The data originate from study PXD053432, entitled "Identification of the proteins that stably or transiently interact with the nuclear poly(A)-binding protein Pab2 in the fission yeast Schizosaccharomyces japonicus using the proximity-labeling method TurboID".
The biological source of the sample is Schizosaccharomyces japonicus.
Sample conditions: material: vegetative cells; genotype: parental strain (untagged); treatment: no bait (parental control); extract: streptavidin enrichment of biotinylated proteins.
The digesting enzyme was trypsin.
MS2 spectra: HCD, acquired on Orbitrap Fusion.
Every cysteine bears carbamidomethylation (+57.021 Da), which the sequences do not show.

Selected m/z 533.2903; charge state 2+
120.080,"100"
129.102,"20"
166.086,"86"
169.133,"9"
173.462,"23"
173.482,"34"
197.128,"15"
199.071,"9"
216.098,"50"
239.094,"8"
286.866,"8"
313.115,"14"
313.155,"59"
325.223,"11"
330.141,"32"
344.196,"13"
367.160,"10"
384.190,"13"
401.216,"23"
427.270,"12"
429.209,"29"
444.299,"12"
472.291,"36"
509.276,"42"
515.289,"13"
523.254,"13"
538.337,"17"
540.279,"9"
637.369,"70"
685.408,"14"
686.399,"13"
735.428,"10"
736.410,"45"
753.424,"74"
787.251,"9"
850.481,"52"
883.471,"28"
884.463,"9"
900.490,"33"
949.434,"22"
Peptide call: TNNVKPVFF
Probability: 99%
PTMs: none; Chemical formula: C51H76N12O13; Calculated monoisotopic mass: 1064.5655 Da; Share of listed intensity explained: 72%; Backbone bonds with an ion: 6 of 8; Neutral mass: 1064.566 Da; Termini: one end was not made by the enzyme; Stretches of unproven order: T1-N2, P6-V7
Fragment annotation: 166.086 [y1 +F]; 313.155 [y2 +F]; 509.276 [y4 +PV]; 637.369 [y5 +K]; 850.481 [y7 +NV]; 216.098 [b2 +TN]; 330.141 [b3 +N]; 429.209 [b4 +V]; 753.424 [b7 +KPV]; 900.490 [b8 +F]; 199.071 [b2-NH3]; 313.115 [b3-NH3]; 540.279 [b5-NH3]; 883.471 [b8-NH3]; 401.216 [a4]; 169.133 [internal-PV-CO]; 197.128 [internal-PV]; 325.223 [internal-VKP]; 344.196 [internal-PVF]; 472.291 [internal-KPVF]; 120.080 [imm(F)]